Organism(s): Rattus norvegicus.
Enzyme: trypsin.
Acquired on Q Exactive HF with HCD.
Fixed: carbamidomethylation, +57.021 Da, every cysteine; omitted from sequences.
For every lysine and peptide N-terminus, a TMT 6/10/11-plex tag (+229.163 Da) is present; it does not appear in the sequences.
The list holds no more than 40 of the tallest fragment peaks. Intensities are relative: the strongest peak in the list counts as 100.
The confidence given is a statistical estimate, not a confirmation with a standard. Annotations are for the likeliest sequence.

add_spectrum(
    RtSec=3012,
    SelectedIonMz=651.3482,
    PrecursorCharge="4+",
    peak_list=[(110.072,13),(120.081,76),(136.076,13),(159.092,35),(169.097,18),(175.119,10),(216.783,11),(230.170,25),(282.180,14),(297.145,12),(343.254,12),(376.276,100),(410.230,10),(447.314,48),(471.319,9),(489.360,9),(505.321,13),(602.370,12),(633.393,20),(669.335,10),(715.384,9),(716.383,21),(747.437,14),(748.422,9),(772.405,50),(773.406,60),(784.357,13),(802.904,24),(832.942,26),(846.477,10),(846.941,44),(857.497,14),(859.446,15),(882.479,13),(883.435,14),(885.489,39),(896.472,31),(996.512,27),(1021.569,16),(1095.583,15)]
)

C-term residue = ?
The residue is arginine (R).

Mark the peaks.
175.119 = y1, 669.335 = y5, 784.357 = y6, 883.435 = y7, 996.512 = y8, 1095.583 = y9, 802.904 = y14++, 859.446 = y15++, 343.254 = b1, 471.319 = b2, 715.384 = b4, 772.405 = b5, 885.489 = b6, 857.497 = a6, 110.072 = imm H, 230.170 = intact tag

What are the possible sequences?
LQEDGLLADVSHVIVDEVHER
Est. probability: 99%
Other candidates: none

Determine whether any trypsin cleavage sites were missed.
No missed cleavages.

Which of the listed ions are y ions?
y1, y5, y6, y7, y8, y9, y14 and y15.

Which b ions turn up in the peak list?
b1, b2, b4, b5 and b6.

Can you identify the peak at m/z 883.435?
m/z 883.435 is identified as y7, representing the last 7 residues (VDEVHER), charge 1+.